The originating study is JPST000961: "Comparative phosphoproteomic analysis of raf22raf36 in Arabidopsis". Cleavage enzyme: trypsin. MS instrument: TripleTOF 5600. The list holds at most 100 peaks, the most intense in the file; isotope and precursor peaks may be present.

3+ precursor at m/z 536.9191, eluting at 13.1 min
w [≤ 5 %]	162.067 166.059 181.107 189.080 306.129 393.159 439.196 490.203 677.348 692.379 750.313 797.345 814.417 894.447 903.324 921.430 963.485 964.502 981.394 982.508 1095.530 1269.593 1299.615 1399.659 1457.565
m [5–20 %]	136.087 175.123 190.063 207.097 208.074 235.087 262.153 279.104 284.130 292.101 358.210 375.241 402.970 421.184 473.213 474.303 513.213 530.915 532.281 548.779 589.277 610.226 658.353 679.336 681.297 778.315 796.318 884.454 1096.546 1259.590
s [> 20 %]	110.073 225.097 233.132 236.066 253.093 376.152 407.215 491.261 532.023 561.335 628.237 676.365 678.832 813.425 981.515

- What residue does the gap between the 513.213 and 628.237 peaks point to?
  The spacing comes out at 115.024. That corresponds to aspartate (D), residue mass 115.027.

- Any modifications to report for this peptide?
  No, nothing to report.

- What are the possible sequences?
  DHPYDPAHDSVLSR (99%)

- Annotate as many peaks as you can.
  110.073 immonium H | 175.123 y1 | 225.097 a2 | 235.087 b2-H2O | 253.093 b2 | 262.153 y2 | 358.210 y3-NH3 | 375.241 y3 | 376.152 int(PYD) | 407.215 y7^2 | 421.184 int(DPAH) | 439.196 int(HDSV) | 474.303 y4 | 491.261 y9^2 | 513.213 b4 | 530.915 precursor-H2O^3 | 548.779 y10^2 | 561.335 y5 | 610.226 b5-H2O | 628.237 b5 | 658.353 y6-H2O | 676.365 y6 | 678.832 y12^2 | 679.336 y12^2+i | 681.297 int(PYDPAH) | 778.315 b7-H2O | 796.318 b7 | 813.425 y7 | 884.454 y8 | 963.485 y9-H2O | 964.502 y9-NH3 | 981.515 y9 | 1096.546 y10 | 1259.590 y11

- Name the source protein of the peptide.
  V-type proton ATPase subunit F (VHA-F, Q9ZQX4), residues 102 to 115.

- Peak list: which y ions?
  y1, y2, y3, y4, y5, y6, y7, y8, y9, y10, y11 and y12.

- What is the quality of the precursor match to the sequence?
  Calculated m/z 536.9182 implies an error of +1.6 ppm.

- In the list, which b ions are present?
  b2, b4, b5 and b7.